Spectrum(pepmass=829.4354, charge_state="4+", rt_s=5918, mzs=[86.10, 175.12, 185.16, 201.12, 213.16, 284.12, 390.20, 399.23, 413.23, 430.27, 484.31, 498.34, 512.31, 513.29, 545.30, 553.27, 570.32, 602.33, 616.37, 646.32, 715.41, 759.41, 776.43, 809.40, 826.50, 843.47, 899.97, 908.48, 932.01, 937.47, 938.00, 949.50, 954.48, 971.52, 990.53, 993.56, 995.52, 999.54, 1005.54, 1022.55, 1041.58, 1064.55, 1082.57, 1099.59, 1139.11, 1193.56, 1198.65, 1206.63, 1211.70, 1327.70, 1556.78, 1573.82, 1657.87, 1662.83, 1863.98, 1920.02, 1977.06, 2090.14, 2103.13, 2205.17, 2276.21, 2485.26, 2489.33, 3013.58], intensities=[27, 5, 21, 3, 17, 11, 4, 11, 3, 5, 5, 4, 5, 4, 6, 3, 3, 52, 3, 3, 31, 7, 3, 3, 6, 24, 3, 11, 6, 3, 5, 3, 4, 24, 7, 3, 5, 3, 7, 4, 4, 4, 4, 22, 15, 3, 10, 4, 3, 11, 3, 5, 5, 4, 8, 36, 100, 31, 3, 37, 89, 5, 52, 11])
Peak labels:
m/z 175.12: y1
m/z 430.27: y4
m/z 545.30: y5
m/z 602.33: y6
m/z 715.41: y7
m/z 843.47: y8
m/z 971.52: y9
m/z 1099.59: y10
m/z 1198.65: y11
m/z 1327.70: y12
m/z 3013.58: y28
m/z 413.23: y8-H2O++
m/z 1082.57: y10-NH3
m/z 284.12: b3-H2O
m/z 1657.87: p++
m/z 646.32: int. PSIYNA
m/z 86.10: immonium L/I
Top hit: DSVPSIYNALKVQGAETTLEVQQQLGDGVVR - high, 90%
Molecular formula: C143H236N40O50; Monoisotopic mass: 3313.7154 Da; Explained intensity: 31%; Backbone bonds with an ion: 11 of 30; Protein match: ATP synthase subunit beta (atpD, C3K1E6); Protein positions: 21-51; Protein's organism: Pseudomonas fluorescens; Precursor neutral mass: 3313.712 Da

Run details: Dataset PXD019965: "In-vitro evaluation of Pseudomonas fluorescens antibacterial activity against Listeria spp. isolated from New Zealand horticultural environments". The sample is from Pseudomonas fluorescens. Recorded for this sample: material: cells; medium: BHI broth; time: 24 h growth; extract: whole-cell lysate, tryptic digest. Protease: trypsin. The instrument used was TripleTOF 6600.